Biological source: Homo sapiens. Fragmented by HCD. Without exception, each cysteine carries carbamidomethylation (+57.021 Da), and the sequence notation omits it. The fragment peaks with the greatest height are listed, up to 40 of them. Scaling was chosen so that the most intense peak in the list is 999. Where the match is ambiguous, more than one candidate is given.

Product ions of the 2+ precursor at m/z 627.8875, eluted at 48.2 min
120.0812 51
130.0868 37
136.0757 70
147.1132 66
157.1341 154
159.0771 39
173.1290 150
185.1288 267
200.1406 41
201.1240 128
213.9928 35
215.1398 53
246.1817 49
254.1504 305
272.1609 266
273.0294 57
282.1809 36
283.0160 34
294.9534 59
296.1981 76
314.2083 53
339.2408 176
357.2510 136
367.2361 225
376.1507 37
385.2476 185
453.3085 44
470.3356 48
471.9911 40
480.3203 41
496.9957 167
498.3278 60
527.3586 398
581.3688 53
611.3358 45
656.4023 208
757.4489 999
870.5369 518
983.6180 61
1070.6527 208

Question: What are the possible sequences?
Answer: LASLLTEPALVK
Confidence: 99%
Alternative assignments: -

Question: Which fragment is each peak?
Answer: 130.0868 is y1-NH3, 147.1132 is y1, 157.1341 is a2, 159.0771 is internal AS, 173.1290 is internal SL-CO, 185.1288 is b2, 201.1240 is internal SL, 215.1398 is internal LT, 246.1817 is y2, 254.1504 is b3-H2O, 272.1609 is b3, 282.1809 is internal PAL, 296.1981 is internal SLL-H2O, 314.2083 is internal SLL, 357.2510 is a4, 367.2361 is b4-H2O, 385.2476 is b4, 470.3356 is a5, 480.3203 is b5-H2O, 498.3278 is b5, 527.3586 is y5, 581.3688 is b6-H2O, 656.4023 is y6, 757.4489 is y7, 870.5369 is y8, 983.6180 is y9, 1070.6527 is y10